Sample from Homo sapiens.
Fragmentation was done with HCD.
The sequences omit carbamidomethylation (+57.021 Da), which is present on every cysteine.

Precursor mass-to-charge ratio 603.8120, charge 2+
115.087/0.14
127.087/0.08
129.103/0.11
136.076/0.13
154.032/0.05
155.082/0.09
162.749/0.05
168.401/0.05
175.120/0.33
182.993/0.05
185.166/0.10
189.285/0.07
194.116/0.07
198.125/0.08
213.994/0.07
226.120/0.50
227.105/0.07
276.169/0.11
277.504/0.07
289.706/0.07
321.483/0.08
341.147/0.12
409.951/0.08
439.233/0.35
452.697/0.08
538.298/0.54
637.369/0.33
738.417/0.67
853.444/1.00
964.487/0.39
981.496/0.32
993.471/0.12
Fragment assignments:
* 175.120 = y1
* 276.169 = y2
* 439.233 = y3
* 538.298 = y4
* 637.369 = y5
* 738.417 = y6
* 853.444 = y7
* 981.496 = y8
* 226.120 = b3
* 964.487 = y8-NH3
* 198.125 = a3
* 127.087 = int. GP-CO
* 155.082 = int. GP
* 341.147 = int. PQD
* 136.076 = Imm-Y
Call: AGPQDTVVYTR, very high
Modified residues: none | Molecular formula: C52H83N15O18 | Calculated monoisotopic mass: 1205.6041 Da | Precursor error: +4.5 ppm | Explained intensity: 79% | Cleavages seen: 8 of 10 | Protein: Sciellin (SCEL, O95171) | Location: 572-582 | Neutral mass: 1205.609 Da | Residues the ladder does not order: A1-P3